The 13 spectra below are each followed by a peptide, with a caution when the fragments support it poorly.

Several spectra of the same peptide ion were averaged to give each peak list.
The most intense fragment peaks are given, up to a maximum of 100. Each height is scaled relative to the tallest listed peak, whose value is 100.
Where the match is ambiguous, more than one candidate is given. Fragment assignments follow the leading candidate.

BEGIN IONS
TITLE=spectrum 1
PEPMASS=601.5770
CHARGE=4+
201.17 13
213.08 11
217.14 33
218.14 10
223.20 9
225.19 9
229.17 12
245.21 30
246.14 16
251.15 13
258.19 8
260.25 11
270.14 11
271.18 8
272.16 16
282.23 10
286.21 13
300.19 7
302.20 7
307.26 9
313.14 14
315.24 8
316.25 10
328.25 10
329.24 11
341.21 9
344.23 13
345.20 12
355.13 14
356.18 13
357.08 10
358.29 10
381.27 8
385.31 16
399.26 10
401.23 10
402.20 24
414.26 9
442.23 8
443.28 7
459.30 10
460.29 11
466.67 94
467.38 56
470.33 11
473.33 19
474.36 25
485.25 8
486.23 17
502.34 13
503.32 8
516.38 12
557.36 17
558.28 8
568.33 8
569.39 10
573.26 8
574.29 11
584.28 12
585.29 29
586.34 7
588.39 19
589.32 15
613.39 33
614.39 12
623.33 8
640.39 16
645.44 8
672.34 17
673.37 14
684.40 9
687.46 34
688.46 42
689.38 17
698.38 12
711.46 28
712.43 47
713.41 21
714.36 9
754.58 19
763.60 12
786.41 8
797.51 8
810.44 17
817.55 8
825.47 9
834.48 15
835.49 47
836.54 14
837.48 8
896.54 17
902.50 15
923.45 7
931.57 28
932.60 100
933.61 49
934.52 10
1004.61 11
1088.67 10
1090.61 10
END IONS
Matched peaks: y9+ (923.45), y15++ (754.58), b2+ (251.15), b3+ (414.26), b4+ (485.25), b5+ (613.39), b5++ (307.26), b6+ (712.43), b7+ (825.47), b8+ (896.54), y2-H2O+ (258.19), y8-H2O+ (786.41), b4-H2O+ (467.38), b10-H2O+ (1090.61), a2+ (223.20), a7+ (797.51), b5+ iso1 (614.39), b6+ iso1 (713.41)
Candidate: HIYAQVIAPN(deam)GSEVL(+6)VAASTVEK
Reliability: highly likely

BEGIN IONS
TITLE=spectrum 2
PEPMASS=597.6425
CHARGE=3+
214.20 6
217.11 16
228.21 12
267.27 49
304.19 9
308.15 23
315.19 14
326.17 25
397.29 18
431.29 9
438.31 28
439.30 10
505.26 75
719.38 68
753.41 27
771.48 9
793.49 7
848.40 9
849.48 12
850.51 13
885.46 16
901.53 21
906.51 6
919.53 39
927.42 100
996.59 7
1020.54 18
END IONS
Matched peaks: y5+ (505.26), y7+ (719.38), y9+ (919.53), y10+ (1020.54), b7+ (771.48), y2-H2O+ (228.21), y9-H2O+ (901.53), b3-H2O+ (326.17), b4-H2O+ (397.29), b7-H2O+ (753.41)
Candidate: ETLAENLTSLTLSN(deam)GAR
Reliability: highly likely

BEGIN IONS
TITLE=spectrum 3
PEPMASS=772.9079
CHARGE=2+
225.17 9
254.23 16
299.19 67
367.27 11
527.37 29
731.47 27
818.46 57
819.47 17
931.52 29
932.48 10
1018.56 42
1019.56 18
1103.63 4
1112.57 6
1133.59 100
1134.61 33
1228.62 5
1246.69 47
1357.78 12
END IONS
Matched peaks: y3+ (367.27), y6+ (731.47), y7+ (818.46), y8+ (931.52), y9+ (1018.56), y10+ (1133.59), y11+ (1246.69), b3+ (299.19), y11-H2O+ (1228.62), y12-NH3+ (1357.78), y4+ or b5+ (527.37), y7+ iso1 (819.47), y8+ iso1 (932.48), y9+ iso1 (1019.56), y10+ iso1 (1134.61)
Candidate: AVQLN(deam)SLSGFC(cam)L(+6)TK
Reliability: almost certain

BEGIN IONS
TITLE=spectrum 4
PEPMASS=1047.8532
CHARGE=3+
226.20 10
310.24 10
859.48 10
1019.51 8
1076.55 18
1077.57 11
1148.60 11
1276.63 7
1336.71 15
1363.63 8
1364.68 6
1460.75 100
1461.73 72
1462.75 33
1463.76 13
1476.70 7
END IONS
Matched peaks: y7+ (859.48), y8+ (1019.51), y9+ (1076.55), y11+ (1276.63), y12+ (1363.63), y13+ (1460.75), y9+ iso1 (1077.57), y12+ iso1 (1364.68), y13+ iso1 (1461.73)
Candidate: LATMSNPVLM(ox)LSPGPGVPSEAGC(cam)MPELLTR
Reliability: less likely
Could also be: LATM(ox)SNPVLMLSPGPGVPSEAGC(cam)MPELLTR, less likely
These differ only in where the modification sits.

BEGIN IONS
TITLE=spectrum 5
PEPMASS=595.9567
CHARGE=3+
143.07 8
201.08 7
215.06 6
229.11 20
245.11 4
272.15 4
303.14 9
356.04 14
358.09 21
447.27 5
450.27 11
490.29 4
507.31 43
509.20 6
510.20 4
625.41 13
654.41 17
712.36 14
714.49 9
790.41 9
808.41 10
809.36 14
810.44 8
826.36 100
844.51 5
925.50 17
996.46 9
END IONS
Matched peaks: y3+ (303.14), y4+ (450.27), y5+ (507.31), y6+ (654.41), y8+ (826.36), y9+ (925.50), y10+ (996.46), b2+ (229.11), b7+ (790.41), y2-NH3+ (215.06), y8-NH3+ (809.36), b6-H2O+ (625.41), a2+ (201.08), y8-NH3+ iso1 (810.44)
Candidate: NNVESVFAVN(deam)GFGFAGR
Reliability: almost certain

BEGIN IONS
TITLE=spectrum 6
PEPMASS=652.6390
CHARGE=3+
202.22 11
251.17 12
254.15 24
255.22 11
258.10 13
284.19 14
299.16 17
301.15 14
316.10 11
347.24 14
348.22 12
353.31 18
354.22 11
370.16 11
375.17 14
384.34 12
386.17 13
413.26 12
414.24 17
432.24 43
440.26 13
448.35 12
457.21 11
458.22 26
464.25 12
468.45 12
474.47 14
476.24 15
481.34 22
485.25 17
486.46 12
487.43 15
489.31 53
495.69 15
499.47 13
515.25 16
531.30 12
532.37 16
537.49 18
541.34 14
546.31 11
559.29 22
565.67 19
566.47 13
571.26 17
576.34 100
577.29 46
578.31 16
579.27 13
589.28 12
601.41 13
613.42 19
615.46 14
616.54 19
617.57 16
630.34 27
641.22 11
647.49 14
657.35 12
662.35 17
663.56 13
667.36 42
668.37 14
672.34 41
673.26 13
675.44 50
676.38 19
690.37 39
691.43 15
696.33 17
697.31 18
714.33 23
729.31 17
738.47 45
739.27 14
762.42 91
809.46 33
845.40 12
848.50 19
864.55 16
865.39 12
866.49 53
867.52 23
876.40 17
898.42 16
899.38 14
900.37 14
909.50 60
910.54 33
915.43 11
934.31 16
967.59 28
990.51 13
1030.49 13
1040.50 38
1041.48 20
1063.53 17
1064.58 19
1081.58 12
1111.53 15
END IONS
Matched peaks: y4+ (432.24), y5+ (489.31), y6+ (576.34), y7+ (675.44), y8+ (762.42), y9+ (909.50), y10+ (1040.50), y11+ (1111.53), b3+ (258.10), b5+ (485.25), b7+ (714.33), b8+ (845.40), y4-H2O+ (414.24), y6-NH3+ (559.29), y7-H2O+ (657.35), b7-H2O+ (696.33), b7-NH3+ (697.31), y6+ iso1 (577.29), y7+ iso1 (676.38), y9+ iso1 (910.54), y10+ iso1 (1041.48)
Candidate: GISNLNN(deam)MAMFSVSGPGMK
Reliability: about even
Could also be: GISNLN(deam)NMAMFSVSGPGMK, less likely; GISN(deam)LNNMAMFSVSGPGMK, less likely
These differ only in where the modification sits.

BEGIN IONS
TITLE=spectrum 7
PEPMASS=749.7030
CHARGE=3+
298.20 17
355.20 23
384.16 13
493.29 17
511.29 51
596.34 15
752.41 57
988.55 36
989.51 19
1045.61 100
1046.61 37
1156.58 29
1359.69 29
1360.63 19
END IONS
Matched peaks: y6+ (752.41), y8+ (988.55), y9+ (1045.61), y12+ (1359.69), y10-NH3+ (1156.58), b10-H2O++ (493.29), y8+ iso1 (989.51), y9+ iso1 (1046.61), y12+ iso1 (1360.63)
Candidate: GQTLTQATSDAQGHVQL(+6)ENDK
Reliability: about even

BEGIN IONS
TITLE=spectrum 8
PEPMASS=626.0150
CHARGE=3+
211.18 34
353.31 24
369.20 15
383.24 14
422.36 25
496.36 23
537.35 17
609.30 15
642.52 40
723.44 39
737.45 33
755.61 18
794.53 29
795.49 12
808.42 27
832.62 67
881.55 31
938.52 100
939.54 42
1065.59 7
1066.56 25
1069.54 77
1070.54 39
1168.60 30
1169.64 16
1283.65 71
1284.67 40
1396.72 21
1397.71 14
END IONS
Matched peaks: y3+ (422.36), y4+ (537.35), y6+ (723.44), y7+ (794.53), y8+ (881.55), y10+ (1069.54), y11+ (1168.60), y12+ (1283.65), y12++ (642.52), y13+ (1396.72), y14++ (755.61), y16++ (832.62), b11-NH3+ (1065.59), y9+ or b9+ (938.52), y7+ iso1 (795.49), y10+ iso1 (1070.54), y11+ iso1 (1169.64), y12+ iso1 (1284.67), y13+ iso1 (1397.71)
Candidate: LVGPLIDVMGSAGEDL(+6)KR
Reliability: almost certain

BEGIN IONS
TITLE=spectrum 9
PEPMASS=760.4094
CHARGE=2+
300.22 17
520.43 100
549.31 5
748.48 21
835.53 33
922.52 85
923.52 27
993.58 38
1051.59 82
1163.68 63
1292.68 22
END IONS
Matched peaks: y4+ (520.43), y6+ (748.48), y7+ (835.53), y8+ (922.52), y9+ (993.58), y11+ (1163.68), y12+ (1292.68), y8+ iso1 (923.52)
Candidate: LNELGASSIN(deam)FVVR
Reliability: almost certain

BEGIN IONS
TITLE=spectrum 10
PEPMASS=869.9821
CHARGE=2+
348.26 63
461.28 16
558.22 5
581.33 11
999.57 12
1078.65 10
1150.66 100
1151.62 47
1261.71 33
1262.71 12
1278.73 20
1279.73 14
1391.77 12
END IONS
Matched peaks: y5+ (581.33), y10+ (1150.66), y11+ (1278.73), y12+ (1391.77), b3+ (348.26), b4+ (461.28), y11-NH3+ (1261.71), y10+ iso1 (1151.62), y11-NH3+ iso1 (1262.71), y11+ iso1 (1279.73)
Candidate: LYAIQPEETLTL(+6)DVK
Reliability: highly likely

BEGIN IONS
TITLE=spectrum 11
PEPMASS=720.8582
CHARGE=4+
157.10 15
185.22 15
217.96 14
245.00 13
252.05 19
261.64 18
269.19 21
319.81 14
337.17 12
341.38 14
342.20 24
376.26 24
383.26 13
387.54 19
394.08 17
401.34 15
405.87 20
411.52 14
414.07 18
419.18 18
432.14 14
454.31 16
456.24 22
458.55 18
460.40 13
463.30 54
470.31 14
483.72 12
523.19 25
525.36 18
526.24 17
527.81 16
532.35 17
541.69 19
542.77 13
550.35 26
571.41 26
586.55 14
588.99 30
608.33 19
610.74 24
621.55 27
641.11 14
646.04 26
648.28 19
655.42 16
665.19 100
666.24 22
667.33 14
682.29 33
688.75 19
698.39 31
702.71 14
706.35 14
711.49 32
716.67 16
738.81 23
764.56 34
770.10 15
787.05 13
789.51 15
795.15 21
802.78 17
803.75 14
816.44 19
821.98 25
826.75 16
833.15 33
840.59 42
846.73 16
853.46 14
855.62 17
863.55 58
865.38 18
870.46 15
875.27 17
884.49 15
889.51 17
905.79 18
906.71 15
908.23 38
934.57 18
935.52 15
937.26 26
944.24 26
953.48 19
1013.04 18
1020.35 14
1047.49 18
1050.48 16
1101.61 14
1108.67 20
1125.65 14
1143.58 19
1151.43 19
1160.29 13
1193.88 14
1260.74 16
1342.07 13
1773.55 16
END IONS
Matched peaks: y4+ (376.26), y5+ (463.30), y6+ (550.35), y7+ (665.19), y9+ (863.55), b5+ (456.24), b9+ (840.59), b21++ (1108.67), y6-H2O+ (532.35), b16-H2O++ (821.98), b18-H2O++ (944.24), y8+ or b15-H2O++ (764.56), precursor-H2O++++ (716.67), y7+ iso1 (666.24)
Candidate: IGDGLLSLALFQTDTDDEIVVDSSSGGR
Reliability: highly likely

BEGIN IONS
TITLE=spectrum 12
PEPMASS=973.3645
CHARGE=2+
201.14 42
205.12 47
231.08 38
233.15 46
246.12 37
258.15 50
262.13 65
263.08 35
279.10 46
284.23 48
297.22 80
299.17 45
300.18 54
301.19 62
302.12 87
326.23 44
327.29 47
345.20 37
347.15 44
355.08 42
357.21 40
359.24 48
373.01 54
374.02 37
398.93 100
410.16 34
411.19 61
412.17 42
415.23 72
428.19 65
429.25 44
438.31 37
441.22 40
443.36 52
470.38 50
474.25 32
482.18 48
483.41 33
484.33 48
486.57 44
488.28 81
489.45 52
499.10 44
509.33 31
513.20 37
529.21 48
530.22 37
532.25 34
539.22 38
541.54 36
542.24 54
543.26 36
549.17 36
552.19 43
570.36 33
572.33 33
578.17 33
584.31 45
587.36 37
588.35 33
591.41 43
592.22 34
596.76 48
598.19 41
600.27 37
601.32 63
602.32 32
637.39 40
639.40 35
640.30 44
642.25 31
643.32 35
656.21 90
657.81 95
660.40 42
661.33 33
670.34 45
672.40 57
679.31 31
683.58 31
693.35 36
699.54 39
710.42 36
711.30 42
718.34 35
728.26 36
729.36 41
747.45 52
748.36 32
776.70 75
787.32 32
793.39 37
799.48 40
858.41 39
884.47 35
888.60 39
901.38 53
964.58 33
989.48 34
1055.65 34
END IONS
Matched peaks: y2+ (297.22), y4+ (411.19), y5+ (542.24), y7+ (656.21), y8+ (787.32), y10+ (901.38), b2+ (231.08), b3+ (302.12), b5+ (488.28), b6+ (601.32), b8+ (729.36), y2-H2O+ (279.10), b7-H2O+ (640.30), b8-H2O+ (711.30), precursor-H2O++ (964.58), b6+ iso1 (602.32)
Candidate: N(deam)DAADLGAAGGMGGMGGMGGM(ox)M
Reliability: more likely than not
Could also be: N(deam)DAADLGAAGGMGGMGGMGGMM(ox), less likely
These differ only in where the modification sits.

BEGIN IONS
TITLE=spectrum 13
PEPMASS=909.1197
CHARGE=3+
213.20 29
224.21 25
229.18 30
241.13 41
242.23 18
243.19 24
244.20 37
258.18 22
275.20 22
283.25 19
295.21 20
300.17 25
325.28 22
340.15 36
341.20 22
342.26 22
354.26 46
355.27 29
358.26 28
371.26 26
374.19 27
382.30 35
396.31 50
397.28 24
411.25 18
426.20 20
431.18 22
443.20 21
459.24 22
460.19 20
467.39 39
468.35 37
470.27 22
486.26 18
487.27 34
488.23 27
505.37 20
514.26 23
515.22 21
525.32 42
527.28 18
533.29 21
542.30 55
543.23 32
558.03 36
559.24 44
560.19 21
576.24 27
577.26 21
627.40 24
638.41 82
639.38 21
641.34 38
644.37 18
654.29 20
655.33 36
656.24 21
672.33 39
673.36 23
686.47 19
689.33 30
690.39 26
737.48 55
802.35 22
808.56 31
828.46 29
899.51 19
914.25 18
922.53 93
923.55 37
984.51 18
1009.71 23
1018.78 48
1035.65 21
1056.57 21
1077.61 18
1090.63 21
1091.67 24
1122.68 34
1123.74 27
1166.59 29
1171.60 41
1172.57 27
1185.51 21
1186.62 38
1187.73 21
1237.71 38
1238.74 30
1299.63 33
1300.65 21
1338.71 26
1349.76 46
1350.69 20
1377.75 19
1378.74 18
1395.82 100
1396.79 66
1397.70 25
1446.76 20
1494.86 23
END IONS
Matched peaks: y6+ (638.41), y7+ (737.48), y8+ (808.56), y9+ (922.53), y10+ (1035.65), y11+ (1122.68), y12+ (1237.71), y13+ (1338.71), y14+ (1395.82), y15+ (1494.86), b2+ (244.20), b3+ (358.26), b4+ (505.37), b5+ (576.24), b6+ (689.33), b15++ (802.35), y14-H2O+ (1377.75), b3-H2O+ (340.15), b5-NH3+ (559.24), b6-NH3+ (672.33), b5-NH3+ iso1 (560.19), y6+ iso1 (639.38), y9+ iso1 (923.55), y11+ iso1 (1123.74), y12+ iso1 (1238.74), y14-H2O+ iso1 (1378.74), y14+ iso1 (1396.79)
Candidate: ENNFALPAVN(deam)C(cam)VGTDSINAVL(+6)ETAAK
Reliability: highly likely
Could also be: ENN(deam)FALPAVNC(cam)VGTDSINAVL(+6)ETAAK, less likely
These differ only in where the modification sits.

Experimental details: organism=Escherichia coli. The data were collected using HCD fragmentation. Fragments were measured at unit resolution, so match them within 0.5 m/z.